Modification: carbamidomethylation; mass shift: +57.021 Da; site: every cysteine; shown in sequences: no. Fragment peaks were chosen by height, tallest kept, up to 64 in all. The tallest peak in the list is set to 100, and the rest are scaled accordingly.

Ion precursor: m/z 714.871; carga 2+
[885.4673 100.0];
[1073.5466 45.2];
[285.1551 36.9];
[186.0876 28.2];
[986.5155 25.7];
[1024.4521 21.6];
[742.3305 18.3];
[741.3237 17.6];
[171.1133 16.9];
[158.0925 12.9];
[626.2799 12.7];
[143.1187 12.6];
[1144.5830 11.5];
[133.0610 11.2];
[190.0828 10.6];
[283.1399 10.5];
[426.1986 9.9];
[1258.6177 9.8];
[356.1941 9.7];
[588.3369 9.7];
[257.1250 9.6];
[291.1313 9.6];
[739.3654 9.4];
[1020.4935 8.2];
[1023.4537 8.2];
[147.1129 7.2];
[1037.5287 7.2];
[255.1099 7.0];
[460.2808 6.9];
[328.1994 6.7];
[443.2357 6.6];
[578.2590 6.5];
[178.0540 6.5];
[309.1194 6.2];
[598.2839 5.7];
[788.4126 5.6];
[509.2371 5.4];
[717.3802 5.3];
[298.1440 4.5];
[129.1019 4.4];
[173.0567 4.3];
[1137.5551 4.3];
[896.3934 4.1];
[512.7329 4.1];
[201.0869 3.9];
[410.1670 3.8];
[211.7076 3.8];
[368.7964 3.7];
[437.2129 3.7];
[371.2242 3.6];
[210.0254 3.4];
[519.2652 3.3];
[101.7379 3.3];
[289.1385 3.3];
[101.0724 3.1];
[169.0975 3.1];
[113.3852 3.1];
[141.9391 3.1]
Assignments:
y1: 147.1129
y4: 460.2808
y5: 588.3369
y6: 717.3802
y7: 788.4126
y8: 885.4673
y8^2+: 443.2357
y9: 986.5155
y10: 1073.5466
y11: 1144.5830
y12: 1258.6177
b2: 171.1133
b3: 285.1551
b4: 356.1941
y1-H2O: 129.1019
y3-H2O: 371.2242
b5-NH3: 426.1986
a2: 143.1187
a4: 328.1994
internal AN-CO: 158.0925
internal PA: 169.0975
internal AN: 186.0876
internal AE: 201.0869
internal ANA: 257.1250
internal PAEQAE: 626.2799
imm. Q: 101.0724
Suggested sequence: VANASTPAEQAELK
Conf.: 99%
Formula: C60H101N17O23 | Explained intensity: 64% | Bond coverage: 10 of 13 | Measured neutral mass: 1427.727 Da | Order not shown by the fragments: V1-A2, A11-L13

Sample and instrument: Protease: trypsin. Setup: Q Exactive, HCD.